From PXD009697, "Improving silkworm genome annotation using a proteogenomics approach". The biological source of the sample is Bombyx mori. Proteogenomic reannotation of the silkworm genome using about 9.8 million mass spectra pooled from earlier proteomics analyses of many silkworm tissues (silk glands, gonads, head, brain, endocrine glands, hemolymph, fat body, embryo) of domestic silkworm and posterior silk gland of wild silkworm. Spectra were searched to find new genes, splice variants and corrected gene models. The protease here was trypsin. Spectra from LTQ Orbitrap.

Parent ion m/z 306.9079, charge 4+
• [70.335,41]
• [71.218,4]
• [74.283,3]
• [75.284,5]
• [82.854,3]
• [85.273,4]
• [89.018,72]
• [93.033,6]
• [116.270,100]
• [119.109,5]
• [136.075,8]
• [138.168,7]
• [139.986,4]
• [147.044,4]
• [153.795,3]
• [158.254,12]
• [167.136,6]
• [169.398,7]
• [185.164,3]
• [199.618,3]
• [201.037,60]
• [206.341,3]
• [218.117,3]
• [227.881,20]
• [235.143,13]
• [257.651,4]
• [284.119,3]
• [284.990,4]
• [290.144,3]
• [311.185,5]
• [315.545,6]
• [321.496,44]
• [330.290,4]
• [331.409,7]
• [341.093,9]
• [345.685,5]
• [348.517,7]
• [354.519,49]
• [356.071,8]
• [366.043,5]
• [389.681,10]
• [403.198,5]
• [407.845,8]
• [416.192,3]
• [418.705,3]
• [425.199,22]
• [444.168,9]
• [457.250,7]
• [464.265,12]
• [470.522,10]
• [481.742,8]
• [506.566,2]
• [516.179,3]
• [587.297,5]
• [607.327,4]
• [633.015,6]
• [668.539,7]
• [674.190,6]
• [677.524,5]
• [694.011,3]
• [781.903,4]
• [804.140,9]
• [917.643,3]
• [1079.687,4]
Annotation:
290.144 y2 +DR
389.681 y6 2+
425.199 y7 2+ +A
481.742 y8 2+ +L
321.496 y8 3+
354.519 y9 3+ +V
418.705 b7 2+
416.192 y7-H2O 2+
235.143 a2
136.075 Imm-Y
Match: YVLAHDHVDR [98%]
Elemental formula: C54H81N17O16; Monoisotopic mass: 1223.6047 Da; Precursor error: -1.8 ppm; Cleavages seen: 6 of 9; Order taken from the database: H5-H7, D9-R10